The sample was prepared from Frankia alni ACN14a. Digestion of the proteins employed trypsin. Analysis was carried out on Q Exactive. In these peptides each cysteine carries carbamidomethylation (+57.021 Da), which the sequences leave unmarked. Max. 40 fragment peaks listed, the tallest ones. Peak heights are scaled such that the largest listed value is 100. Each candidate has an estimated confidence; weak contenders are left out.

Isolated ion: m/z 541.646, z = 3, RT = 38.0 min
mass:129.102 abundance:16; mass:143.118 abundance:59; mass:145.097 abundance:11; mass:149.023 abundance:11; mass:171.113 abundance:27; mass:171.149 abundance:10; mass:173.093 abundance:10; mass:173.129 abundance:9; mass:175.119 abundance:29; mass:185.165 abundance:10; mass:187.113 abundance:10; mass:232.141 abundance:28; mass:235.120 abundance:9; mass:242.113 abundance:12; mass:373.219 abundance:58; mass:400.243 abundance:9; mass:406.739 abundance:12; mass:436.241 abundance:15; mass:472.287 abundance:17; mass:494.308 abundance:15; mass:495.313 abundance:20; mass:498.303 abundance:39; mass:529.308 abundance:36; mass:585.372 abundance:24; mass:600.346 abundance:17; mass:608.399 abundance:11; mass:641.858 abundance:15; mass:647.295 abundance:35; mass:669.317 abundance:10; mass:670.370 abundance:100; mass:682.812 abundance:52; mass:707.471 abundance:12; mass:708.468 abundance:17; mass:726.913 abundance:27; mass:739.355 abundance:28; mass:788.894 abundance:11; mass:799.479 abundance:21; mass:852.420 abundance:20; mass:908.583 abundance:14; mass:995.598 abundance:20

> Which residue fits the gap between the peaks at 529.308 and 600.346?
The spacing comes out at 71.038. That corresponds to alanine (A), residue mass 71.037.

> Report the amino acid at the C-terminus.
Arginine (R).

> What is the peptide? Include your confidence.
GLIGATDPVKAAPGSLR (0.99)

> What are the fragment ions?
143.12 = a2, 145.10 = internal AT-CO, 171.11 = b2, 173.09 = internal AT, 175.12 = y1, 242.11 = internal PGS, 400.24 = y8++, 498.30 = y10++, 529.31 = y5, 600.35 = y6, 641.86 = y13++, 670.37 = y14++, 726.91 = y15++, 799.48 = y8, 995.60 = y10

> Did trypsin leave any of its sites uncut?
1: after K10.

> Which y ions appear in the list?
y1, y5, y6, y8, y10, y13, y14 and y15.